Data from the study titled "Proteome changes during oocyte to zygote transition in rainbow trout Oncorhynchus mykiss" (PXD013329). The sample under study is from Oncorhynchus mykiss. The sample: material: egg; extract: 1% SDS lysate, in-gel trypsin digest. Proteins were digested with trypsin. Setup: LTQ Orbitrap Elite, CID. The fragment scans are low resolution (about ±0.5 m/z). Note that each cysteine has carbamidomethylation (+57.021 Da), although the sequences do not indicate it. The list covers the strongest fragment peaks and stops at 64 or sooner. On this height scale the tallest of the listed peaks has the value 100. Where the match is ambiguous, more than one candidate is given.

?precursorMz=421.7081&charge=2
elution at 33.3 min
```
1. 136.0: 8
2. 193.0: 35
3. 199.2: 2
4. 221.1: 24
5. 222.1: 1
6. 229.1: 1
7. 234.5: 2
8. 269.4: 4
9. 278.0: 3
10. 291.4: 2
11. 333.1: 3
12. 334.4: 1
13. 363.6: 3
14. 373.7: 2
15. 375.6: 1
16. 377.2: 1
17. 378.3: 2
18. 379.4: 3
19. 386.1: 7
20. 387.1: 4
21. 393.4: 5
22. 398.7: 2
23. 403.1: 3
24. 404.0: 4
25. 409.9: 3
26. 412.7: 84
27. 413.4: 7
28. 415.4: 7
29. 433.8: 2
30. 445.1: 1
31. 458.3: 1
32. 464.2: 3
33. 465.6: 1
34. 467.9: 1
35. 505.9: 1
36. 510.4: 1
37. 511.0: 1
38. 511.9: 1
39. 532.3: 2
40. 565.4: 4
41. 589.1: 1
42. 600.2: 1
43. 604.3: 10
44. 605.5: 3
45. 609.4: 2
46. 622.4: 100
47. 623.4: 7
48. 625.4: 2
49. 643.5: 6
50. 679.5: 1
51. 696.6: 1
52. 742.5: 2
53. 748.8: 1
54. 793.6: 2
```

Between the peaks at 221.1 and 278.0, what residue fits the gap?
Measured gap 56.9 versus residue mass 57.0: a match to glycine (G).

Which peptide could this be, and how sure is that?
GYGTMVSK [confident]

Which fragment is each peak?
333.1,y3
464.2,y4
565.4,y5
622.4,y6
393.4,y7²⁺
221.1,b2
278.0,b3
609.4,b6
604.3,y6-H2O
193.0,a2
412.7,prec-H2O²⁺
136.0,Y immonium
605.5,y6-H2O M+1
623.4,y6 M+1

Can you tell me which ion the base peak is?
m/z 622.4 is identified as y6, representing the last 6 residues (GTMVSK), charge 1+.

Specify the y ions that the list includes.
y3, y4, y5, y6 and y7.

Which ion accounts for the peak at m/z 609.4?
m/z 609.4 is due to b6, that is, the first 6 residues (GYGTMV), charge 1+.